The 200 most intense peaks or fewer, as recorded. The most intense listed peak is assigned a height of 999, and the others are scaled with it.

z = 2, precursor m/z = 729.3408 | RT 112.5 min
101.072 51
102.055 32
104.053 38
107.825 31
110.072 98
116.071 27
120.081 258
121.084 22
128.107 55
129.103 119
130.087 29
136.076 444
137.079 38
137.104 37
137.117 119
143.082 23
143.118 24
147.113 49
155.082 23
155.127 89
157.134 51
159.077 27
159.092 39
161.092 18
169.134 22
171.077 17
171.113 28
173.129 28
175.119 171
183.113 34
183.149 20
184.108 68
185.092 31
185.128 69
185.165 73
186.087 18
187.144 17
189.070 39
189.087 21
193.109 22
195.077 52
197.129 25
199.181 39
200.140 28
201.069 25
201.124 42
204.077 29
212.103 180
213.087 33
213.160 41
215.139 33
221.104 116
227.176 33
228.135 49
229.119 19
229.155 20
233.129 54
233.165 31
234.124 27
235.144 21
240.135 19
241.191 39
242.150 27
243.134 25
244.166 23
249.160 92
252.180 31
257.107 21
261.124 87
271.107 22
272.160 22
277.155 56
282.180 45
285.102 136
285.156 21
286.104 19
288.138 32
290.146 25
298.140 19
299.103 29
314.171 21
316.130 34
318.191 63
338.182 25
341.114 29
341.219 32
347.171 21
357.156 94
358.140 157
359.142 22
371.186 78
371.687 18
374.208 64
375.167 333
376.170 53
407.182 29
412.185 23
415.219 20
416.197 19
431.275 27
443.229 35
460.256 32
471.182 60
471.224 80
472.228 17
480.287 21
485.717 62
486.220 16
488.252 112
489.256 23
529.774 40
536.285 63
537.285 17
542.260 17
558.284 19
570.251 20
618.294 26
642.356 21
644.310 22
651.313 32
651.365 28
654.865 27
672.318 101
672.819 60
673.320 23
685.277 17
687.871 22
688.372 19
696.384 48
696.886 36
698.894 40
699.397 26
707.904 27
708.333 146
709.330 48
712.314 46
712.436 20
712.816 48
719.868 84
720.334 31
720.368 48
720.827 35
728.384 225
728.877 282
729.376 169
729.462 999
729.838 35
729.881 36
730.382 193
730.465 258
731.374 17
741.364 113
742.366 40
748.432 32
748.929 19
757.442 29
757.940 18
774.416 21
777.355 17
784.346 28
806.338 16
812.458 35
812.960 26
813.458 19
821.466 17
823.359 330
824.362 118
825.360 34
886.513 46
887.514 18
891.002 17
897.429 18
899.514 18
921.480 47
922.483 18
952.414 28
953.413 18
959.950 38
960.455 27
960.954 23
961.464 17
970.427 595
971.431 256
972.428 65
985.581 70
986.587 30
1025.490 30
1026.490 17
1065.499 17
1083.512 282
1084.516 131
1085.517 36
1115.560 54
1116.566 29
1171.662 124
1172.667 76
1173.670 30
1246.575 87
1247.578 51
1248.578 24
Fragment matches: 120.08 [imm. F] | 121.08 [imm. F isotope] | 136.08 [imm. Y] | 137.08 [imm. Y isotope] | 175.12 [y1] | 184.11 [a2] | 195.08 [b2-NH3] | 212.10 [b2] | 233.13 [PY-CO internal] | 249.16 [YL-CO internal] | 261.12 [PY internal] | 277.16 [YL internal] | 290.15 [y2] | 347.17 [a3] | 357.16 [b3-H2O] | 358.14 [b3-NH3] | 359.14 [b3-NH3 isotope] | 374.21 [PYL internal] | 375.17 [b3] | 376.17 [b3 isotope] | 412.19 [y7 2+] | 460.26 [a4] | 471.22 [b4-NH3] | 472.23 [b4-NH3 isotope] | 485.72 [y8 2+] | 486.22 [y8 2+ isotope] | 488.25 [b4] | 489.26 [b4 isotope] | 536.29 [y4] | 537.29 [y4 isotope] | 542.26 [y9 2+] | 618.29 [b5-NH3] | 651.31 [y5] | 672.32 [y11 2+] | 672.82 [y11 2+ isotope] | 673.32 [y11 2+ 2nd isotope] | 708.33 [y6] | 709.33 [y6 isotope] | 720.33 [parent-H2O 2+] | 720.83 [parent-NH3 2+] | 806.34 [y7-NH3] | 823.36 [y7] | 824.36 [y7 isotope] | 825.36 [y7 2nd isotope] | 952.41 [y8-H2O] | 953.41 [y8-H2O isotope] | 970.43 [y8] | 971.43 [y8 isotope] | 972.43 [y8 2nd isotope] | 1065.50 [y9-H2O] | 1083.51 [y9] | 1084.52 [y9 isotope] | 1085.52 [y9 2nd isotope] | 1246.58 [y10] | 1247.58 [y10 isotope] | 1248.58 [y10 2nd isotope]
Proposed peptide: NPYLFN(+0.98)GDFVDR (prob. 99%)
PTMs: deamidation on N6 | Formula: C67H92N16O21 | Bond coverage: 10 of 11 | From protein: protein-serine/threonine phosphatase (PpD3, Q9VH81) | Location: 286-297 | Taxon: Drosophila melanogaster | Residues whose order the peaks leave open: F9-V10

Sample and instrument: Derived from Drosophila melanogaster. Experimental condition: strain: S2R+; material: cells; silac mix: Hakai knockdown (heavy) vs lacZ control knockdown (light), forward. The peptides come from proteins digested with trypsin. Instrument: Q Exactive Plus (fragmentation by HCD).